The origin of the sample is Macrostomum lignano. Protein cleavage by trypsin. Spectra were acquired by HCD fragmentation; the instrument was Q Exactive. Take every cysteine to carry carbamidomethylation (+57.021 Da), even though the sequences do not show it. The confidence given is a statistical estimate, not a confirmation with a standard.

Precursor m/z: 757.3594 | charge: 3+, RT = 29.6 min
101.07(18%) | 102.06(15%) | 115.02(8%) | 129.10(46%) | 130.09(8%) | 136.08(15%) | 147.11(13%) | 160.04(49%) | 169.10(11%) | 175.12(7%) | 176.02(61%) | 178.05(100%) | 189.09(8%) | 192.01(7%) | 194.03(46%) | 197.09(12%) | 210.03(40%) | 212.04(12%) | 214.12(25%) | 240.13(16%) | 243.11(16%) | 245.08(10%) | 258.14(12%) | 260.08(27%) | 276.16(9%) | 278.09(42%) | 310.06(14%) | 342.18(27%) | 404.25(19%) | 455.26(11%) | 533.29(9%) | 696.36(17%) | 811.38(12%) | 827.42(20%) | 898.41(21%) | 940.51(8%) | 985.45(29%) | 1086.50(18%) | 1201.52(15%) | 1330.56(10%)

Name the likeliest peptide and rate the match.
VNQIKDEIEDTSSDYEKEK, 99%

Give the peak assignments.
y1 (147.11); y2 (276.16); y3 (404.25); y4 (533.29); y5 (696.36); y6 (811.38); y7 (898.41); y8 (985.45); y9 (1086.50); y10 (1201.52); y11 (1330.56); b2 (214.12); b3 (342.18); b4 (455.26); b7 (827.42); b8 (940.51); y1-H2O (129.10); y1-NH3 (130.09); y2-H2O (258.14); b2-NH3 (197.09); immonium Q (101.07); immonium E (102.06); immonium Y (136.08)

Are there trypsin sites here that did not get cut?
Cleavage was missed after K5 and K17, for a total of 2.

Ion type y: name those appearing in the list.
y1, y2, y3, y4, y5, y6, y7, y8, y9, y10 and y11.

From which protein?
Heat shock protein 60 (A0A1I8JF38), residues 374 to 392 (shared; other genes: 3).